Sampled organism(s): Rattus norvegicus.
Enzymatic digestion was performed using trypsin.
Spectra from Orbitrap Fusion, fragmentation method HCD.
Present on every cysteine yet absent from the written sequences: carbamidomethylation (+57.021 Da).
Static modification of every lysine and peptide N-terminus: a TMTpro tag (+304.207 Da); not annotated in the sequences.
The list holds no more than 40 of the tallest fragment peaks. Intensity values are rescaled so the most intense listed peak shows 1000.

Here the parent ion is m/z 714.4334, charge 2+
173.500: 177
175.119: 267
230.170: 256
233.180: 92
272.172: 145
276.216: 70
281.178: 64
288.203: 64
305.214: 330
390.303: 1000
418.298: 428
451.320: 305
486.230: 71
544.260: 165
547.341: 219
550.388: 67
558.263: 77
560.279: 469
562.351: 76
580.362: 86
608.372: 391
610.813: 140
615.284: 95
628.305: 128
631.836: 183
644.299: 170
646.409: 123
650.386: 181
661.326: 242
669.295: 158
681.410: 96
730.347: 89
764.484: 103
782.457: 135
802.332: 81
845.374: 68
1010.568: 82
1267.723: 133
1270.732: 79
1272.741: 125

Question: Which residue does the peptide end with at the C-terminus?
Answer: Lysine, K.

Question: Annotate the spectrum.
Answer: {"451.320": "y1 +K", "580.362": "y2 +E", "681.410": "y3 +T", "782.457": "y4 +T", "1010.568": "y6 +EV", "418.298": "b1 +I", "547.341": "b2 +E", "646.409": "b3 +V", "562.351": "y2-18", "390.303": "a1", "305.214": "intact tag"}

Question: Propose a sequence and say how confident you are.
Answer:
1. IEVTTEK [0.99]

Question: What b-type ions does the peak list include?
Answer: b1, b2 and b3.